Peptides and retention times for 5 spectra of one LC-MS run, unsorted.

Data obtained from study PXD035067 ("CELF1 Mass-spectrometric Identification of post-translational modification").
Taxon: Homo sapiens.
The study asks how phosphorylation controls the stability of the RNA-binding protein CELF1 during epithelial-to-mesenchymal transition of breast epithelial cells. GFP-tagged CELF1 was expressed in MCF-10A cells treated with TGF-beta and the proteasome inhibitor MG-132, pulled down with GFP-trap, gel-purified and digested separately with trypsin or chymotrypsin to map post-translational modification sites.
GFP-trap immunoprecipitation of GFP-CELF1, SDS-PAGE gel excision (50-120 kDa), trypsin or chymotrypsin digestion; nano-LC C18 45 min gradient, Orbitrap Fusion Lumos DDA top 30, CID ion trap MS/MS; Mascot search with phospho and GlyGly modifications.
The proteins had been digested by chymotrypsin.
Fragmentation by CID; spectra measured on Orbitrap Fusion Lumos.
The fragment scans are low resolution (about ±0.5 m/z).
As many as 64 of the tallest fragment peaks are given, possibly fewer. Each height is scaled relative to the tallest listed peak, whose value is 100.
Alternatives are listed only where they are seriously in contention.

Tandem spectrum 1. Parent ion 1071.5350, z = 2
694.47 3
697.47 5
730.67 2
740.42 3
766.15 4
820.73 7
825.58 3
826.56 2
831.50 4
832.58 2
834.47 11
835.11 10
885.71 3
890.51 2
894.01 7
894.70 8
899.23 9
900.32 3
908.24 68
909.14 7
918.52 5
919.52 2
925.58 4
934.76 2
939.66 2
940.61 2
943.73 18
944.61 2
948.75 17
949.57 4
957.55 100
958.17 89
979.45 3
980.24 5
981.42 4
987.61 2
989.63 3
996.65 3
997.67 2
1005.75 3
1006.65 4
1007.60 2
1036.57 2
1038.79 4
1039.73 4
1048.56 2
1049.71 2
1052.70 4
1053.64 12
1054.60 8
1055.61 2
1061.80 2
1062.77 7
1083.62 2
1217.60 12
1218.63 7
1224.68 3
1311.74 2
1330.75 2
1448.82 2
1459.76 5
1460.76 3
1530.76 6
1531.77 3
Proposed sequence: RAISHEHSPSDLEAHFVPL (confidence 99%)
Peak identities: b(6) = 694.47, b(7) = 831.50, b(7) M+1 = 832.58, b(15) 2+ = 834.47, a(8) = 890.51, b(16) 2+ = 908.24, b(8) = 918.52, b(8) M+1 = 919.52, y(8) = 925.58, b(17) 2+ = 957.55, y(17) 2+ = 958.17, a(9) = 987.61, b(11) = 1217.60, b(11) M+1 = 1218.63, y(11) = 1224.68, y(12) = 1311.74, b(12) = 1330.75, y(13) = 1448.82, b(13) = 1459.76, b(13) M+1 = 1460.76, b(14) = 1530.76, b(14) M+1 = 1531.77
RT: 24.5 min

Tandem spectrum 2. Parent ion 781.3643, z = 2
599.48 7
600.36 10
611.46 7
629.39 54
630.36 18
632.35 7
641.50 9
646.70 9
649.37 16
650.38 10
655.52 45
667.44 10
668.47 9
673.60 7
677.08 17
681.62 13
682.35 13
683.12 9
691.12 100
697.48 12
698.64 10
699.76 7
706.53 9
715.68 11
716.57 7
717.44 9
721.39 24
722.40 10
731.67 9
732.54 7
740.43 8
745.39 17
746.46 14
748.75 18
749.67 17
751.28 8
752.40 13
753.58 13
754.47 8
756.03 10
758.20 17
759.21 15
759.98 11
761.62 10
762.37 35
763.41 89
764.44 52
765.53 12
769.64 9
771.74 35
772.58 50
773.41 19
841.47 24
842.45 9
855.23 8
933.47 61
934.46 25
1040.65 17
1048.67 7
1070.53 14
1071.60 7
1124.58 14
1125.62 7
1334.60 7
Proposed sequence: KVTYHPDGPEGQAY (confidence 99%)
Peak identities: b(5)-H2O = 611.46, b(5) = 629.39, b(5) M+1 = 630.36, b(12) 2+ = 655.52, b(13) 2+ = 691.12, y(13) 2+ = 717.44, y(7) = 721.39, y(7) M+1 = 722.40, precursor-H2O 2+ = 772.58, b(7) = 841.47, b(7) M+1 = 842.45, y(9) = 933.47, y(9) M+1 = 934.46, y(10) = 1070.53, y(10) M+1 = 1071.60, b(10) = 1124.58, b(10) M+1 = 1125.62, y(12) = 1334.60
RT: 13.1 min

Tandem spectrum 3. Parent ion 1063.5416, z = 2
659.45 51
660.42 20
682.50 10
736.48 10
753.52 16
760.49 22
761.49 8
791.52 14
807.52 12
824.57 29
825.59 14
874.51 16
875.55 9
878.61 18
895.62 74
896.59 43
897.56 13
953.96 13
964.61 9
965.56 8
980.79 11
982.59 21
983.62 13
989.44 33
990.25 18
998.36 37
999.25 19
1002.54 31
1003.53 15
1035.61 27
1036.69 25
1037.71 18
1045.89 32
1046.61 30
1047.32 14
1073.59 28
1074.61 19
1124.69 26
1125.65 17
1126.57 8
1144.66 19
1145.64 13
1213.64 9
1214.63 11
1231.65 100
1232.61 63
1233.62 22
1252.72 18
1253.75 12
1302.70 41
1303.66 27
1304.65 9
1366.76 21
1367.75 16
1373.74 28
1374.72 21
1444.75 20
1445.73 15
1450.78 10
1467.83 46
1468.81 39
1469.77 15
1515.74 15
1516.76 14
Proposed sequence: QNLAALAAAASAAQNTPSGTNAL (confidence 98%)
Peak identities: y(7) = 659.45, y(7) M+1 = 660.42, b(7) = 682.50, b(8)-NH3 = 736.48, b(8) = 753.52, y(8) = 760.49, y(8) M+1 = 761.49, b(9)-NH3 = 807.52, b(9) = 824.57, b(9) M+1 = 825.59, y(9) = 874.51, y(9) M+1 = 875.55, b(10)-NH3 = 878.61, b(10) = 895.62, b(10) M+1 = 896.59, b(11)-H2O = 964.61, b(11) = 982.59, b(11) M+1 = 983.62, y(10) = 1002.54, y(10) M+1 = 1003.53, b(12)-H2O = 1035.61, y(11) = 1073.59, y(11) M+1 = 1074.61, b(13) = 1124.69, b(13) M+1 = 1125.65, y(12) = 1144.66, y(12) M+1 = 1145.64, y(13)-H2O = 1213.64, y(13)-NH3 = 1214.63, y(13) = 1231.65, y(13) M+1 = 1232.61, b(14) = 1252.72, b(14) M+1 = 1253.75, y(14) = 1302.70, y(14) M+1 = 1303.66, b(15) = 1366.76, b(15) M+1 = 1367.75, y(15) = 1373.74, y(15) M+1 = 1374.72, y(16) = 1444.75, y(16) M+1 = 1445.73, b(16)-NH3 = 1450.78, b(16) = 1467.83, b(16) M+1 = 1468.81, y(17) = 1515.74, y(17) M+1 = 1516.76
RT: 38.5 min

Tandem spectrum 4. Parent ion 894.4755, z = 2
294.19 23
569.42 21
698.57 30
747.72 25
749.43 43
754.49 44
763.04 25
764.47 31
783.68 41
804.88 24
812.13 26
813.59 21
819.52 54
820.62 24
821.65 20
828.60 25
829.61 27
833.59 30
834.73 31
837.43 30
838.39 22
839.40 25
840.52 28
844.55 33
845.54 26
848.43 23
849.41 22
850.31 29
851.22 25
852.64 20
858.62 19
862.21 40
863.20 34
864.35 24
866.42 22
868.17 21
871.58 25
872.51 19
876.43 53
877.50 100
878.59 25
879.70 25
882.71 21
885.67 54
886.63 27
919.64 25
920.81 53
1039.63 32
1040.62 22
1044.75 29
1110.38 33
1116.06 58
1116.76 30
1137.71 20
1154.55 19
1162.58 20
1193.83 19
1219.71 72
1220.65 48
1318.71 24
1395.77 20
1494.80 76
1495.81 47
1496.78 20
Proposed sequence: VGEALVGNEAVDQLVKF (confidence 99%)
Peak identities: y(2) = 294.19, b(6) = 569.42, y(6) = 749.43, b(16) 2+ = 812.13, y(7) = 848.43, precursor-H2O 2+ = 885.67, y(8) = 919.64, b(11) = 1039.63, b(11) M+1 = 1040.62, b(12)-NH3 = 1137.71, b(12) = 1154.55, y(10) = 1162.58, y(11) = 1219.71, y(11) M+1 = 1220.65, y(12) = 1318.71, b(14) = 1395.77, b(15) = 1494.80, b(15) M+1 = 1495.81
RT: 42.4 min

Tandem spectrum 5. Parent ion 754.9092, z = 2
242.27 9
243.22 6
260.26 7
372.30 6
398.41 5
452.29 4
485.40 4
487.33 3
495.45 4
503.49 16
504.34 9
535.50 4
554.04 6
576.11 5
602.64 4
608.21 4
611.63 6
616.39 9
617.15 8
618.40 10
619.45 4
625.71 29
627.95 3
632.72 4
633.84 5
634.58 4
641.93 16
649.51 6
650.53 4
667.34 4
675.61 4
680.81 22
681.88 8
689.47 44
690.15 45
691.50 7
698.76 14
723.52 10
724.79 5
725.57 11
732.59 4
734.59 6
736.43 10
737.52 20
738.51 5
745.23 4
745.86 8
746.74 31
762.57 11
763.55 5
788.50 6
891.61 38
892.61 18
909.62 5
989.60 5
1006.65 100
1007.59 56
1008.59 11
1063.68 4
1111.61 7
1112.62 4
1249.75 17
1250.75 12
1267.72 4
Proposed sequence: KIRHNIEDGSVQL (confidence 99%)
Peak identities: b(2) = 242.27, y(2) = 260.26, b(3) = 398.41, y(5)-H2O = 485.40, y(5) = 503.49, b(4) = 535.50, y(6) = 618.40, y(6) M+1 = 619.45, b(11) 2+ or y(11)-H2O 2+ = 625.71, y(11) 2+ = 634.58, b(5) = 649.51, b(5) M+1 = 650.53, b(12) 2+ = 689.47, a(6) = 734.59, precursor-H2O 2+ = 745.86, b(6) = 762.57, b(6) M+1 = 763.55, b(7) = 891.61, b(7) M+1 = 892.61, b(8)-NH3 = 989.60, b(8) = 1006.65, b(8) M+1 = 1007.59, b(9) = 1063.68, y(10) = 1111.61, y(10) M+1 = 1112.62, b(11) = 1249.75, b(11) M+1 = 1250.75, y(11) = 1267.72
RT: 13.6 min